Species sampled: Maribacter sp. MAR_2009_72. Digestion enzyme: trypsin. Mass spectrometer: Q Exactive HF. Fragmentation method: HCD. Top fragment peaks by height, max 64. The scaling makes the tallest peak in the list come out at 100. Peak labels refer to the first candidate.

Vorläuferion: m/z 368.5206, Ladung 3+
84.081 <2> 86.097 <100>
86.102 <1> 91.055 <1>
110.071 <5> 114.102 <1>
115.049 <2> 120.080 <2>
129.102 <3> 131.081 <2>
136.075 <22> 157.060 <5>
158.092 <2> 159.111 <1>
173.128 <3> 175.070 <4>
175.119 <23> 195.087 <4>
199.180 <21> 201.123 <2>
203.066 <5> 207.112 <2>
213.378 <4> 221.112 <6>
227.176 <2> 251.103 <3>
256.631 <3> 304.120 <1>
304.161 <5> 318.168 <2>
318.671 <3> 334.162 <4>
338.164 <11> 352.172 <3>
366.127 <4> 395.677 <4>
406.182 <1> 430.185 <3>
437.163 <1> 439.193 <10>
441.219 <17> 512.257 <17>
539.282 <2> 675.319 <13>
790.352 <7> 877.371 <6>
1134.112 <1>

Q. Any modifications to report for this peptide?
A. The answer is no.

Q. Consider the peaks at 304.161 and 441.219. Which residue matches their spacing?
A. Gap 137.058: histidine (H), residue mass 137.059.

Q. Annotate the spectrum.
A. 175.119 y1+ +R; 304.161 y2+ +E; 441.219 y3+ +H; 221.112 y3++; 512.257 y4+ +A; 256.631 y4++; 675.319 y5+ +Y; 338.164 y5++; 790.352 y6+ +D; 395.677 y6++; 877.371 y7+ +S; 439.193 y7++; 227.176 b2+ +II; 158.092 y1-NH3+; 430.185 y7-H2O++; 199.180 a2+; 173.128 int IS-CO; 175.070 int SD-CO; 201.123 int IS; 203.066 int SD; 366.127 int SDY; 437.163 int SDYA; 86.097 immonium L/I; 110.071 immonium H; 136.075 immonium Y

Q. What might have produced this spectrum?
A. IISDYAHER
Reliability: confident, 99%
Could also be: -

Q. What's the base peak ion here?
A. The signal at m/z 86.097 is annotated immonium L/I: the immonium ion of leucine or isoleucine.